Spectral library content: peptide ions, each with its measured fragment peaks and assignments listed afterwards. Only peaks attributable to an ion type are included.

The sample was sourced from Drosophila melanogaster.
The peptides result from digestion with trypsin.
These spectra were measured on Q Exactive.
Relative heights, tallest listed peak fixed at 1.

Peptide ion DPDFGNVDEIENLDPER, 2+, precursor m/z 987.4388
120.081;0.06 imm(F)
175.119;0.13 y1
185.092;0.08 a2
213.086;0.20 b2
216.099;0.02 EN-28 internal
235.106;0.03 DF-28 internal
244.093;0.07 EN internal
263.103;0.02 DF internal
310.104;0.05 b3-18
328.114;0.50 b3
401.214;1.00 y3
417.177;0.03 PDFG internal
447.185;0.14 a4
475.181;0.10 b4
498.233;0.04 y4-18
516.237;0.17 y4
532.201;0.05 b5
629.219;0.11 b6-17
629.316;0.04 y5
646.246;0.18 b6
728.290;0.05 b7-17
743.366;0.16 y6
745.312;0.15 b7
872.409;0.38 y7
978.935;0.05 p-17^2
985.487;0.19 y8
1114.528;0.15 y9
1229.566;0.74 y10
1328.610;0.13 y11
1442.668;0.07 y12
1499.687;0.26 y13
Match confidence: 0.99

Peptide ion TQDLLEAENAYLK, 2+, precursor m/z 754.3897
101.071;0.06 imm(Q)
102.056;0.04 imm(E)
129.102;0.17 y1-18
130.086;0.04 y1-17
136.076;0.24 imm(Y)
147.113;0.14 y1
186.087;0.03 NA internal
202.118;0.04 a2
215.138;0.06 LE-28 internal
227.176;0.03 LL internal
229.119;0.08 DL internal
230.114;0.60 b2
243.135;0.04 LE internal
244.094;0.10 QD internal
260.198;0.11 y2
315.131;0.03 AEN internal
327.131;0.07 b3-18
328.114;0.14 b3-17
342.205;0.05 DLL internal
345.141;0.96 b3
357.177;0.04 QDL internal
423.260;0.07 y3
430.231;0.06 a4
440.212;0.04 b4-18
458.224;0.29 b4
494.295;0.06 y4
554.289;0.04 b5-17
608.340;0.10 y5
695.354;0.08 y12-17^2
737.381;0.09 y6
808.423;0.51 y7
919.446;0.07 y8-18
920.439;0.08 y8-17
937.463;1.00 y8
1050.554;0.79 y9
1163.626;0.22 y10
1278.675;0.43 y11
Match confidence: 0.90